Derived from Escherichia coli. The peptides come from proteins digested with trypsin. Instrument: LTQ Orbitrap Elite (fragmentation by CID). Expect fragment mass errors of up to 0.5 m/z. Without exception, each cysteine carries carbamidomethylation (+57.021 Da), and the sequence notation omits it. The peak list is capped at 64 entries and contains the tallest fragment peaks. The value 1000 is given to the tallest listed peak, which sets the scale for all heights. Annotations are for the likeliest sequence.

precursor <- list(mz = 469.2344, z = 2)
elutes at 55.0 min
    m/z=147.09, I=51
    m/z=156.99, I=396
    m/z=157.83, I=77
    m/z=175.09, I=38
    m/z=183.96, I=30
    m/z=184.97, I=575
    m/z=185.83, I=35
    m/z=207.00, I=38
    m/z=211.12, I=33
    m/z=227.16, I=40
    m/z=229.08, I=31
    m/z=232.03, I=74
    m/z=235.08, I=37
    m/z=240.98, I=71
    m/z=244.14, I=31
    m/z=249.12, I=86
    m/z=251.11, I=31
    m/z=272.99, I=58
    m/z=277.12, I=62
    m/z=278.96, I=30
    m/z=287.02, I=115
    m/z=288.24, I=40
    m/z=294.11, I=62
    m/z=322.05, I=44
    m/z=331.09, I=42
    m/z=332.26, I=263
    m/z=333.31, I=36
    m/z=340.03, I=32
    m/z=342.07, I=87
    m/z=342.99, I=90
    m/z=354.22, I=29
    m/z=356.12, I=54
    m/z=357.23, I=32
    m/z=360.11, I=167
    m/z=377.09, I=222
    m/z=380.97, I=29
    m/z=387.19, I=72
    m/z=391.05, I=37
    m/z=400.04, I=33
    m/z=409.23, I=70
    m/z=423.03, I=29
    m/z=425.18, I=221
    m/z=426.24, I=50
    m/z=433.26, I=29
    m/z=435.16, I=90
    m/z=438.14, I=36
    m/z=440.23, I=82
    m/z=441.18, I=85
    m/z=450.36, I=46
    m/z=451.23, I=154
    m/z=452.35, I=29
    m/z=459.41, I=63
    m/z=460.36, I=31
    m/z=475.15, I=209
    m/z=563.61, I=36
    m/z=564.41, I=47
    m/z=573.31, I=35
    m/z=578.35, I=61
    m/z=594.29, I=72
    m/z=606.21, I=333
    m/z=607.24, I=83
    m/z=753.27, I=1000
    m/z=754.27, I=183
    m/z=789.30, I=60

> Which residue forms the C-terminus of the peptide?
Arginine, written R.

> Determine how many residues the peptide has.
Peptide length = 8 residues.

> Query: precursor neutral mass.
Using (m/z − 1.00728) × 2, the mass is 936.454 Da.

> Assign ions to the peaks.
y1 (175.09); y2 (232.03); y3 (360.11); y4 (475.15); y5 (606.21); y6 (753.27); y6++ (377.09); b2 (184.97); b3 (332.26); y3-H2O (342.07); a2 (156.99); a4 (435.16); y5 M+1 (607.24); y6 M+1 (754.27)

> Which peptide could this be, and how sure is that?
AIFMDQGR
Certainty: 0.99

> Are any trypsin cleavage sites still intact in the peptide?
Missed sites: 0.

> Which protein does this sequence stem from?
L-cystine transport system ATP-binding protein TcyN (tcyN, P37774), residues 214 to 221.